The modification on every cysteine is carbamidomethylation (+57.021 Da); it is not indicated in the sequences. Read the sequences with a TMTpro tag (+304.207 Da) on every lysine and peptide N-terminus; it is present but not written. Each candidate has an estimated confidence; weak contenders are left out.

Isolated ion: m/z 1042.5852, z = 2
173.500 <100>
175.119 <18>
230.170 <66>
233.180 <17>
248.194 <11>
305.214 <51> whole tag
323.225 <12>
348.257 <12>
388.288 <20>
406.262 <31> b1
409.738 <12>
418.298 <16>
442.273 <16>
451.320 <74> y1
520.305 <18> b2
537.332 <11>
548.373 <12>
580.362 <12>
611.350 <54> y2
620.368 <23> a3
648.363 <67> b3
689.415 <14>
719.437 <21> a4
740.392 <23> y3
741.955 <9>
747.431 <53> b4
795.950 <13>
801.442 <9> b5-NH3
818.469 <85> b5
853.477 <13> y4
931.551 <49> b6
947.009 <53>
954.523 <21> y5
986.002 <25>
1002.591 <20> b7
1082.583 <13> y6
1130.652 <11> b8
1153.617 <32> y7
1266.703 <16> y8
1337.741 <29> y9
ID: TNQVAIAQTLECK
Match confidence: confident, 99%
Also possible: n/a
PTMs: only the fixed ones | Elemental formula: C77[13C]14H156N20[15N]4O28S | Error: -1.6 ppm | Intensity explained: 61% | Cleavages seen: 12 of 12 | Protein match: Nocturnin (Noct, Q9ET55) | Organism: Rattus norvegicus | Measured neutral mass: 2083.156 Da | Order taken from the database: none

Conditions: The material is from Rattus norvegicus. The sample: material: whole brain. The protease used was trypsin. Tandem mass spectra were obtained on Orbitrap Fusion by means of HCD fragmentation.